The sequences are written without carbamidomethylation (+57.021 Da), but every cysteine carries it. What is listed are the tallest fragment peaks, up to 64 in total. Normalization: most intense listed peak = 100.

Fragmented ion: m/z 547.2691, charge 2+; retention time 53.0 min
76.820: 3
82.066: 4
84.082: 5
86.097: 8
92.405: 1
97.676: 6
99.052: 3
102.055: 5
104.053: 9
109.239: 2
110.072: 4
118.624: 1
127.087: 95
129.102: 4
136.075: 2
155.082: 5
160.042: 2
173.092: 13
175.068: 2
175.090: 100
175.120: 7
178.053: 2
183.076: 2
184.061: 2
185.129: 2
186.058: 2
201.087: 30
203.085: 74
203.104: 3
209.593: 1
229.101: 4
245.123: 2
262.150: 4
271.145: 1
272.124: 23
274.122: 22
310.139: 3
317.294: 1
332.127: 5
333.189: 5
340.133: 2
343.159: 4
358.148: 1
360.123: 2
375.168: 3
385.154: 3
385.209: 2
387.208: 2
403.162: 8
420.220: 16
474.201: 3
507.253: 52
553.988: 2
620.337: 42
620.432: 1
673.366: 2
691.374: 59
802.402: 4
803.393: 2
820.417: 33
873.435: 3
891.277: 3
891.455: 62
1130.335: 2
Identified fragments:
| m/z | ion |
|---|---|
| 175.120 | y1 |
| 262.150 | y2 |
| 333.189 | y3 |
| 420.220 | y4 |
| 507.253 | y5 |
| 620.337 | y6 |
| 691.374 | y7 |
| 820.417 | y8 |
| 891.455 | y9 |
| 203.085 | b2 |
| 274.122 | b3 |
| 403.162 | b4 |
| 474.201 | b5 |
| 245.123 | y2-NH3 |
| 673.366 | y7-H2O |
| 802.402 | y8-H2O |
| 803.393 | y8-NH3 |
| 385.154 | b4-H2O |
| 175.090 | a2 |
| 375.168 | a4 |
| 173.092 | int AE-CO |
| 183.076 | int AE-H2O |
| 185.129 | int AL |
| 201.087 | int AE |
| 272.124 | int AEA |
| 332.127 | int MAE |
| 385.209 | int AEAL |
| 86.097 | imm. L/I |
| 102.055 | imm. E |
| 104.053 | imm. M |
Best match: AMAEALSSASR
P(correct): 0.99
PTMs: none | Share of listed intensity explained: 77% | Bond coverage: 9 of 10 | Protein match: Major vault protein (LtaPh_3618500, A0A640KVT9) | Residues: 748-758

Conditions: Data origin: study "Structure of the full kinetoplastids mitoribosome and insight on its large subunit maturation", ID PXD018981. The study covers Leishmania tarentolae and Trypanosoma cruzi cruzi. Protein cleavage by trypsin. Fragmentation by HCD; spectra measured on Q Exactive.